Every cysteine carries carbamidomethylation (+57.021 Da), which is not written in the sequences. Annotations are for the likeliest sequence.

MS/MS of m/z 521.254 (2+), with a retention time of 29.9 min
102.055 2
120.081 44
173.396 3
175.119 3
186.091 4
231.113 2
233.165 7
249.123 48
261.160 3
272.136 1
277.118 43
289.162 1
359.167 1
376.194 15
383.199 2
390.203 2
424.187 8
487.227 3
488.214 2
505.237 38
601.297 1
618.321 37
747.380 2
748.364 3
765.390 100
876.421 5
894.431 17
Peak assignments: [(765.390, "y6"), (249.123, "a2"), (120.081, "imm. F"), (277.118, "b2"), (505.237, "y4"), (618.321, "y5"), (894.431, "y7"), (376.194, "y3"), (424.187, "b3"), (233.165, "int FL-CO"), (876.421, "y7-H2O"), (261.160, "int FL"), (175.119, "y1"), (748.364, "y6-NH3"), (487.227, "y4-H2O"), (102.055, "imm. E"), (383.199, "y6^2"), (488.214, "y4-NH3"), (390.203, "int EFL"), (747.380, "y6-H2O"), (359.167, "y3-NH3"), (289.162, "y2"), (272.136, "y2-NH3"), (601.297, "y5-NH3")]
Matches:
1. FEFLESNR - firm, 99%
Modified residues: none
Molecular formula: C47H68N12O15
Calculated mass: 1040.4927 Da
Matched intensity: 98%
Bond coverage: 7 of 7
Source protein: DNA polymerase III subunit beta (dnaN, A0A0D8FT37)
Protein's organism: Ferrimicrobium acidiphilum
Precursor neutral mass: 1040.493 Da

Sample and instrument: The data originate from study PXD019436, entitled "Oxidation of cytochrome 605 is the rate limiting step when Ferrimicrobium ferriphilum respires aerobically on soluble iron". Organism of origin: Ferrimicrobium acidiphilum DSM 19497. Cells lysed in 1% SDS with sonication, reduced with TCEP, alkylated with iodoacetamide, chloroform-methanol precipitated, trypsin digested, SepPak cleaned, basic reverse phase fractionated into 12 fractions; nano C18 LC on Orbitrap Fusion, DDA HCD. Sample conditions: run type: fraction series; strain: DSM 19497; material: cells; fraction: basic reverse phase fraction 09. The digestion used trypsin. MS2 spectra: HCD, acquired on Orbitrap Fusion.